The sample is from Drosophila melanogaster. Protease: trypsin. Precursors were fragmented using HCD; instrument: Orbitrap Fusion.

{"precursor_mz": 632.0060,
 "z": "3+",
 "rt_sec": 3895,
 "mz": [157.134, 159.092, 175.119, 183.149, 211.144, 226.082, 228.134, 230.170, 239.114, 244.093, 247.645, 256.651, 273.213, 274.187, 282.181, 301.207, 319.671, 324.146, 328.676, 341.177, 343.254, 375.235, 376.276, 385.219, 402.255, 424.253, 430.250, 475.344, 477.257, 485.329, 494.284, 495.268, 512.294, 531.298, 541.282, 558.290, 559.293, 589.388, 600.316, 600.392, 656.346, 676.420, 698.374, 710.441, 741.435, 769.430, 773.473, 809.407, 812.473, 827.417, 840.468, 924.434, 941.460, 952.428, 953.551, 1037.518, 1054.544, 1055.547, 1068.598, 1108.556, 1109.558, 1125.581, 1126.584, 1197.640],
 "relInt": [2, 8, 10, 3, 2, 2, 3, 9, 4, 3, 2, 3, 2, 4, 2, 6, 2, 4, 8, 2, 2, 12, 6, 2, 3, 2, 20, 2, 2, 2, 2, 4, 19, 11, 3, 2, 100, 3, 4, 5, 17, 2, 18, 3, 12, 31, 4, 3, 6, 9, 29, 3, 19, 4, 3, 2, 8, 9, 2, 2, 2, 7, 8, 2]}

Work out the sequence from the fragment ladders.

Given a precursor m/z of 632.0060 and a charge of 3+, the neutral mass equals 1892.996 Da.

y ladder, starting at 19.018 for water plus a proton, read from the C-terminus:
y1 175.119: +156.101 = R
y2 274.187: +99.068 = V
y3 375.235: +101.048 = T
y4 512.294: +137.059 = H
y5 698.374: +186.080 = W
y6 827.417: +129.043 = E
y7 941.460: +114.043 = N
y8 1054.544: +113.084 = L/I
y9 1125.581: +71.037 = A
From the final y ion to the whole peptide (MH+): 768.42 = a stretch of undetermined residues

b series, read from the N-terminus, starting from a proton (1.007):
b1 301.207: +300.200 = A with the terminal +229.16
b2 430.250: +129.043 = E
b3 559.293: +129.043 = E
b4 656.346: +97.053 = P
b5 769.430: +113.084 = L/I
b6 840.468: +71.038 = A
b7 953.551: +113.083 = L/I

The assignment is [TMT6plex]-AEEPLALNEWHTVR, and calculation gives its mass as 1892.995 Da. These steps cannot tell L from I.

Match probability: 0.99
Assigned peaks: 559.293 (b3+) | 769.430 (b5+) | 840.468 (b6+) | 430.250 (b2+) | 512.294 (y4+) | 941.460 (y7+) | 698.374 (y5+) | 656.346 (b4+) | 375.235 (y3+) | 741.435 (a5+) | 531.298 (a3+) | 175.119 (y1+) | 827.417 (y6+) | 1055.547 (y8+ 13C) | 230.170 (intact tag) | 1054.544 (y8+) | 159.092 (W immonium) | 1126.584 (y9+ 13C) | 1125.581 (y9+) | 301.207 (b1+) | 812.473 (a6+) | 324.146 (internal WH) | 274.187 (y2+) | 495.268 (y4-NH3+) | 239.114 (internal HT) | 402.255 (a2+) | 809.407 (y6-H2O+) | 953.551 (b7+) | 256.651 (y4++) | 924.434 (y7-NH3+) | 244.093 (internal NE) | 541.282 (b3-H2O+) | 183.149 (internal PL-CO) | 228.134 (internal LN) | 341.177 (y5-NH3++) | 273.213 (a1+) | 1109.558 (y9-NH3+ 13C) | 494.284 (y4-H2O+) | 1037.518 (y8-NH3+) | 1108.556 (y9-NH3+) | 226.082 (internal NE-H2O) | 282.181 (internal PLA) | 211.144 (internal PL) | 247.645 (y4-H2O++)